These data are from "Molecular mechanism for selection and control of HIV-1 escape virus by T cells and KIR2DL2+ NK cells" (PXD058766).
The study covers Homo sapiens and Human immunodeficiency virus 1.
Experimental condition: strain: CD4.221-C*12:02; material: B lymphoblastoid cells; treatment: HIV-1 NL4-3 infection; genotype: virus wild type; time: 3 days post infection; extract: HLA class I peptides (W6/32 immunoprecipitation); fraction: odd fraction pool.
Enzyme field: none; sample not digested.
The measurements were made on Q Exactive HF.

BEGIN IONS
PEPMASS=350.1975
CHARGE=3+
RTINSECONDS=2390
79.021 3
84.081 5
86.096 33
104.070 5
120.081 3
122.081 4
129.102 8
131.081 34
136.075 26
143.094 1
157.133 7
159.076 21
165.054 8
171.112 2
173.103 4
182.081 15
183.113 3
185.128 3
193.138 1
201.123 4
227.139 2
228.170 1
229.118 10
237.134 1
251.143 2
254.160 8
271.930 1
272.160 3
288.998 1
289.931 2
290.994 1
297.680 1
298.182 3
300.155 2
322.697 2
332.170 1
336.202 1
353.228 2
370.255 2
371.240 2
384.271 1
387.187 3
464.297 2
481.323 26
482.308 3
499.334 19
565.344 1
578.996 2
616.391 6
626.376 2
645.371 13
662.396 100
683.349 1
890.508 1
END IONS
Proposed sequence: SAIDPRVKY (secure)
PTMs: none; Chemical formula: C47H77N13O14; Theoretical neutral mass: 1047.5713 Da; Error: -0.6 ppm; Protein match: Terminal uridylyltransferase 7 (TUT7, Q5VYS8); Residues: 1138-1146; Taxon: Homo sapiens; Precursor neutral mass: 1047.571 Da; Order not fixed by the main ion series: S1-A2, R6-K8
Peak identities: 662.396 = y5, 131.081 = a2, 86.096 = imm(L/I), 481.323 = PRVK internal, 136.075 = imm(Y), 159.076 = b2, 182.081 = y1, 645.371 = y5-NH3, 229.118 = ID internal, 254.160 = PR internal, 157.133 = AI-CO internal, 84.081 = imm(K-NH3), 201.123 = ID-CO internal, 272.160 = b3, 387.187 = b4, 185.128 = AI internal, 353.228 = PRV internal, 300.155 = AID internal, 384.271 = RVK internal, 228.170 = VK internal, 890.508 = y7, 565.344 = y4